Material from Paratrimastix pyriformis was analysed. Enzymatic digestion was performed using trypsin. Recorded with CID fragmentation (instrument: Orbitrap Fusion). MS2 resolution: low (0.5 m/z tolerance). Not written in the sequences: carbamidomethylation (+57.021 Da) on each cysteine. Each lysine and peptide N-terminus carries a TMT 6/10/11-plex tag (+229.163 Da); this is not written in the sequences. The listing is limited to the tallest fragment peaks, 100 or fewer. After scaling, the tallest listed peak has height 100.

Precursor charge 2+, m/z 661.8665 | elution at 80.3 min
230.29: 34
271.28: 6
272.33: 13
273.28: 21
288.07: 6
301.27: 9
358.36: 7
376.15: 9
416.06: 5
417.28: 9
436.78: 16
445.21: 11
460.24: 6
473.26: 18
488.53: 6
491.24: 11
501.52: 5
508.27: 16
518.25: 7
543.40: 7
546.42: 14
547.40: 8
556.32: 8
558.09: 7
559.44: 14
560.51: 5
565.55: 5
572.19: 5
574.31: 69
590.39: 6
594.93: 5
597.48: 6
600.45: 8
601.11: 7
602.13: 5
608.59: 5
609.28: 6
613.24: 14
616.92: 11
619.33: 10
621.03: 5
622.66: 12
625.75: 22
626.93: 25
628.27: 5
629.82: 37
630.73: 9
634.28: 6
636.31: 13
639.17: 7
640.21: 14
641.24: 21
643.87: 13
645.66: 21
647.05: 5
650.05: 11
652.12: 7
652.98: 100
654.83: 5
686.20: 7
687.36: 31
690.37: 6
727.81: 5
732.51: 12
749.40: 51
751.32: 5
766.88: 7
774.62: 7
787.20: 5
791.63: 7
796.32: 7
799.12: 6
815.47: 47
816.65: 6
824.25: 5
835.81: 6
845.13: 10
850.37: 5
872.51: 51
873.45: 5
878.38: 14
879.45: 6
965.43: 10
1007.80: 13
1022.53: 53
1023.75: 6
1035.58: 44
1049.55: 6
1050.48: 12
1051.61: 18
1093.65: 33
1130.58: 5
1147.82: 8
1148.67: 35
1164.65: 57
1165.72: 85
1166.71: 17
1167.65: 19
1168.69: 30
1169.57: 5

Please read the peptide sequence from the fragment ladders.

The precursor has m/z 661.8665 and charge 2+, which gives a neutral mass of 1321.718 Da.

We read the y series from the C-terminus, starting from water plus a proton (19.018):
y2 288.07: +269.05 = a gap, perhaps L/I + R
y4 508.27: +220.20 = a gap, perhaps G + Y
y5 636.31: +128.04 = Q
y6 749.40: +113.09 = L/I
y7 878.38: +128.98 = E
y8 965.43: +87.05 = S
y9 1022.53: +57.10 = G
What remains between the final y ion and the whole peptide (MH+)? 300.20 = A with the terminal +229.16

b ladder as read from the N-terminus, with a proton (1.007) as the base:
b1 301.27: +300.26 = A with the terminal +229.16
b2 358.36: +57.09 = G
b3 445.21: +86.85 = S
b4 574.31: +129.10 = E
b5 687.36: +113.05 = L/I
b6 815.47: +128.11 = Q
b7 872.51: +57.04 = G
b8 1035.58: +163.07 = Y
b9 1148.67: +113.09 = L/I
The last b ion falls 156.05 short of MH+ minus water, which corresponds to R

matched_peptide = AGSEIQGYLR; calculated_mass = 1321.719 Da. The ladders do not distinguish L from I.

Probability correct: 99%
Explained peaks:
271.28 y2-NH3
273.28 a1
288.07 y2
301.27 b1
358.36 b2
417.28 a3
445.21 b3
491.24 y4-NH3
508.27 y4
556.32 b4-H2O
574.31 b4
619.33 y5-NH3
636.31 y5
652.98 p-H2O++
687.36 b5
749.40 y6
815.47 b6
816.65 b6 13C
872.51 b7
873.45 b7 13C
878.38 y7
879.45 y7 13C
965.43 y8
1022.53 y9
1035.58 b8
1130.58 b9-H2O
1148.67 b9